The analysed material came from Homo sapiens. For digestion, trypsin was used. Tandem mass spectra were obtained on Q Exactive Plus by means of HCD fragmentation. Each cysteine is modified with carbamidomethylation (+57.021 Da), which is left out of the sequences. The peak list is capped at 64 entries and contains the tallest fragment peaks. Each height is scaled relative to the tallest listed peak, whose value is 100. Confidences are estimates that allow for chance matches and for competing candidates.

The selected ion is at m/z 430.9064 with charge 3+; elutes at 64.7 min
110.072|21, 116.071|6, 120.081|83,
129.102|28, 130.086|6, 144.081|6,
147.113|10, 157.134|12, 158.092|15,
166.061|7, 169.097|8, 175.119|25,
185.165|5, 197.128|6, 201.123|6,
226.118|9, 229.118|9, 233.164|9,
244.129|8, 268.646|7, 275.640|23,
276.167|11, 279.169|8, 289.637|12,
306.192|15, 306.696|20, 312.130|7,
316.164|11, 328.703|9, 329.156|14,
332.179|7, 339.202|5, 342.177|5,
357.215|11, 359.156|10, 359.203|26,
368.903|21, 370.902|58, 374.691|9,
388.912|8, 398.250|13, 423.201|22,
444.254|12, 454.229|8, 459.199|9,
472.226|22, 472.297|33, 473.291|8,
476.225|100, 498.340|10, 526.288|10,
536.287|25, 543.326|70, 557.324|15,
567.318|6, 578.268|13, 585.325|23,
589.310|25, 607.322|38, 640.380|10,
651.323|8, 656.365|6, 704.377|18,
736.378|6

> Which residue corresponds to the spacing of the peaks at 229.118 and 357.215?
The match is lysine (K): gap 128.097, residue mass 128.095.

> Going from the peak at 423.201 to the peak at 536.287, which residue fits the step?
Peak-to-peak difference 113.086; matches leucine or isoleucine (L/I), residue mass 113.084.

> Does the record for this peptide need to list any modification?
Modified: yes (oxidation on M9).

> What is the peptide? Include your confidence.
LDKDIVALM(ox)TR
Chance of being right: 99%

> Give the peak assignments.
y1-17 158.092; y1 175.119; a2 201.123; b2 229.118; y4^2+ 268.646; y2 276.167; b3-18 339.202; b3 357.215; int(DKD) 359.156; y3-64 359.203; y3 423.201; b4-18 454.229; y4 536.287; y5-64 543.326; b5-18 567.318; b5 585.325; y10^2+ 589.310; y5 607.322

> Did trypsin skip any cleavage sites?
The chain stayed uncut after K3, which makes 1.

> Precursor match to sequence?
Calculated m/z 430.9077 implies an error of -3.1 ppm.

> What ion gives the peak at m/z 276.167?
For m/z 276.167, the assignment is y2: the last 2 residues (TR), charge 1+.